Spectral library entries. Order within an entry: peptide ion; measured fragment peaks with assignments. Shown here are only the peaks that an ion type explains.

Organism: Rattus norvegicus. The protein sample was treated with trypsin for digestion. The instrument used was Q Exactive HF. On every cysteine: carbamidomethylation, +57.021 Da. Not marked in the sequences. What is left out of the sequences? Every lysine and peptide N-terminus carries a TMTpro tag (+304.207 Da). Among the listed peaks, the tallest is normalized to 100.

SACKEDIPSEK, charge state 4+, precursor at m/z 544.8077
157.097	5	int. PS-CO
167.081	2	int. PS-H2O
185.092	4	int. PS
305.214	9	whole tag
392.246	7	b1
451.320	13	y1
463.283	10	b2
562.351	3	y2-H2O
580.362	13	y2
623.313	2	b3
649.383	2	y3-H2O
667.394	30	y3
677.378	13	int. KED
746.436	3	y4-H2O
764.447	45	y4
837.409	3	int. CKED
1027.620	4	a4
1055.615	19	b4
1184.658	7	b5
1281.675	2	b6-H2O
1299.685	100	b6
1384.774	5	a7
1412.769	10	b7
P(correct): 0.99